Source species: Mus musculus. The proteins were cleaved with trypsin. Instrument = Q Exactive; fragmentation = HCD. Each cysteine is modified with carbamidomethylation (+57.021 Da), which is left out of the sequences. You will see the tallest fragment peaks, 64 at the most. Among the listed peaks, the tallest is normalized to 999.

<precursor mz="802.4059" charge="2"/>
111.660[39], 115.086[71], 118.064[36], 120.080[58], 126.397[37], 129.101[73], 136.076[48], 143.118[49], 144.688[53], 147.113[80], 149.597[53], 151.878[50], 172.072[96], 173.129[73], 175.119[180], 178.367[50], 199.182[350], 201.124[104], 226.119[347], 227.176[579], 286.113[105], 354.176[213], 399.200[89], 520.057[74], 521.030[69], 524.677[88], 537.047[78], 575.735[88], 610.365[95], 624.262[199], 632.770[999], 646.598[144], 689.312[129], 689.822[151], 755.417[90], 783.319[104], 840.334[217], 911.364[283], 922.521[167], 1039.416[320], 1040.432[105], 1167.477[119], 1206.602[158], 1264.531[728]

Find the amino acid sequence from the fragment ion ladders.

The precursor m/z of 802.4059 at charge 2+ translates to a neutral mass of 1602.797 Da.

y fragments, read from the C-terminus, starting with one water and one proton (19.018):
y1 175.119: +156.101 = R
y ion 783.319: +608.200 = an open gap
y ion 840.334: +57.015 = G
y ion 911.364: +71.030 = A
y ion 1039.416: +128.052 = Q
y ion 1167.477: +128.061 = Q
y ion 1264.531: +97.054 = P
Delta (MH+ - last y): 339.27 = an open gap

Combined: {339.27}PQQAG{608.200}R. These steps give only the mass of each gap.

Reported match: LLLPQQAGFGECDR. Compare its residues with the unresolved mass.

LLL weighs 339.252, for the gap of 339.27.
FGEC(cam)D weighs 608.190, for the gap of 608.200.
The whole peptide comes to 1602.782 Da, against 1602.797 measured.

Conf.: 0.99
Marked peaks: 632.77 [y11++], 1264.53 [y11], 227.18 [b2], 199.18 [a2], 226.12 [int(PQ)], 1039.42 [y9], 911.36 [y8], 840.33 [y7], 354.18 [int(PQQ)], 624.26 [y11-NH3++], 175.12 [y1], 689.31 [y12++], 1167.48 [y10], 783.32 [y6], 575.74 [y10-NH3++], 120.08 [F immonium]